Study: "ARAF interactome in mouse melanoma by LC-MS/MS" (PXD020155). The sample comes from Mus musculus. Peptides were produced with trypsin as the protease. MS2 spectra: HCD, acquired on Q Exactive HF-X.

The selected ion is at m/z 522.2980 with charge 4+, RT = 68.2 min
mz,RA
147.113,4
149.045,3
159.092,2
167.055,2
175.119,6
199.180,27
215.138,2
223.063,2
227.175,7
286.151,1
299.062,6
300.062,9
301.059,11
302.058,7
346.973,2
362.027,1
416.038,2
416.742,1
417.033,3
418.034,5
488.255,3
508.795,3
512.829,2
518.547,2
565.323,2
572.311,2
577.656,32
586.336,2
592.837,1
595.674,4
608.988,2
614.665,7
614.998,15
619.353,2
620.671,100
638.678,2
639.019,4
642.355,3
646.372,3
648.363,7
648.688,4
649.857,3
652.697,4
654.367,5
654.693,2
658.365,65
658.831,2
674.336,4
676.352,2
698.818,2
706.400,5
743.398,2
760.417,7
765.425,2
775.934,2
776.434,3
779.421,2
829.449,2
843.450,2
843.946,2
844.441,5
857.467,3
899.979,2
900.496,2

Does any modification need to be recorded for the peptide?
No.

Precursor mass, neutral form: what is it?
2085.163 Da = 4 × (m/z − 1.00728).

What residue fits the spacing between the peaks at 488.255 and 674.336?
Here the gap is 186.081, a match for tryptophan (W) with its residue mass of 186.079.

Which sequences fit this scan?
1. LLEYRLNALRGLWNAQR [confident, 99%]

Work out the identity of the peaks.
159.09	immonium W
175.12	y(1)
199.18	a(2)
227.18	b(2)
286.15	y(2)-NH3
488.26	y(4)
577.66	y(14)+++
592.84	y(10)++
620.67	y(15)+++
649.86	y(11)++
658.37	y(16)+++
674.34	y(5)
706.40	y(12)++
775.93	y(13)-NH3++
776.43	y(13)-NH3++ M+1
844.44	y(7)
857.47	y(14)-NH3++

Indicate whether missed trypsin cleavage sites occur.
2 altogether: after R5 and R10.

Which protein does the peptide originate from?
HECT domain E3 ubiquitin protein ligase 4 (Hectd4, E9Q2E4), residues 92 to 108.